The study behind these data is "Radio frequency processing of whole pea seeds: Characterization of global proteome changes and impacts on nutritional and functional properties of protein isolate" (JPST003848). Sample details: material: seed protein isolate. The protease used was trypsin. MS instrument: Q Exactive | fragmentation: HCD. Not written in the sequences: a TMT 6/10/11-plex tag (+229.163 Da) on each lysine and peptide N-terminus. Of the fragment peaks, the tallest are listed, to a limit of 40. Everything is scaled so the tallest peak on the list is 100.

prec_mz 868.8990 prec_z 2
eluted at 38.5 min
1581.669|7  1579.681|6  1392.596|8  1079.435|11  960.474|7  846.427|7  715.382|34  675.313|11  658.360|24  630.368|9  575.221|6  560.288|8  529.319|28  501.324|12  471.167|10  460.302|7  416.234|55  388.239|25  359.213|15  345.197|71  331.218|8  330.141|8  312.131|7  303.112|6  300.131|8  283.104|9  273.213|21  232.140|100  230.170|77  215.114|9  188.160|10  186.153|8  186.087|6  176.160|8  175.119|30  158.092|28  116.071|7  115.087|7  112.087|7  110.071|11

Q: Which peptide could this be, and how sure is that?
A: DAIEGMNGQNMDGR (confident, 99%)

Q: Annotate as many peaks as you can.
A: 112.087 = imm. R-17, 158.092 = y1-17, 175.119 = y1, 186.087 = int(GQ), 215.114 = y2-17, 230.170 = cleaved tag, 232.140 = y2, 300.131 = int(NGQ), 303.112 = int(GMN), 330.141 = y3-17, 345.197 = b1, 388.239 = a2, 416.234 = b2, 501.324 = a3, 529.319 = b3, 575.221 = y5-17, 630.368 = a4, 658.360 = b4, 715.382 = b5, 846.427 = b6, 960.474 = b7, 1079.435 = y10, 1392.596 = y13

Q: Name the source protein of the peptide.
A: RRM domain-containing protein (KIW84_074267, A0A9D4VRV7, Pisum sativum), residues 64 to 77.